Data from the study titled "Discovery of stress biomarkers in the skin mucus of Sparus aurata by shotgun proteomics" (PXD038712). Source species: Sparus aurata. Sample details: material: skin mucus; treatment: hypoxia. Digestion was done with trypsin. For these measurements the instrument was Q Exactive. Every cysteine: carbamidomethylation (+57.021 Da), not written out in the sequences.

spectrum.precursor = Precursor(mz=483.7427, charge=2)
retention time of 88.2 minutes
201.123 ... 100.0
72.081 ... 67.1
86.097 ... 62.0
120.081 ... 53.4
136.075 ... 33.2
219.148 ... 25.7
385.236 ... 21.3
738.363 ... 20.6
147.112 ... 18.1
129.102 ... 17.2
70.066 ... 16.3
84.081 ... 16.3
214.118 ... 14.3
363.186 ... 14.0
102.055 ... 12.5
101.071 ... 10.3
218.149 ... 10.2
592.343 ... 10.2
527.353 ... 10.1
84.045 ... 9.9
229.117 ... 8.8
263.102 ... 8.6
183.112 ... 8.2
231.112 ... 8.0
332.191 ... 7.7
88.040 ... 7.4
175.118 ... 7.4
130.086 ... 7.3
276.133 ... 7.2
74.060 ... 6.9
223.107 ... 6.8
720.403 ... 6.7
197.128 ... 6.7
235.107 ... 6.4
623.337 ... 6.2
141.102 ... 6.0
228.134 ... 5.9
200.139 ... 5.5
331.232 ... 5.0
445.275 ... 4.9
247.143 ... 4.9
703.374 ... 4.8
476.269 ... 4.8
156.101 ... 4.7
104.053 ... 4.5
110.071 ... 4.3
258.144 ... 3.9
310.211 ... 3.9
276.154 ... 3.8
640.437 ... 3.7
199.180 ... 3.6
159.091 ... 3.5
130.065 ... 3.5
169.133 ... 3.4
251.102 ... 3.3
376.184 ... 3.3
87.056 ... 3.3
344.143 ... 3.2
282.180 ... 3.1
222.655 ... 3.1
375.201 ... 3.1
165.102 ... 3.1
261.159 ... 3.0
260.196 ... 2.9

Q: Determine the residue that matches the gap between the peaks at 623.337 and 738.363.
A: Observed difference: 115.026. Matching residue: aspartate (D). Residue mass: 115.027.

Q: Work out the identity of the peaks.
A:
a2: 201.123
imm L/I: 86.097
imm F: 120.081
y6: 738.363
y1: 147.112
y1-H2O: 129.102
imm K-NH3: 84.081
y3: 363.186
imm E: 102.055
imm E-H2O: 84.045
b2: 229.117
int DF: 263.102
a1: 88.040
y1-NH3: 130.086
int DF-CO: 235.107
y5: 623.337
y4: 476.269
y2-H2O: 258.144
y2: 276.154
int IDF: 376.184
b3: 344.143
int FL: 261.159

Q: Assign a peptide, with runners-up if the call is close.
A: DIDFLSEK 99%
Another precursor seems to contribute: VFQFLNAK (2+), giving y2 218.149, b2 247.143, y3 332.191, b3 375.201, y4 445.275, y5 592.343, y6 720.403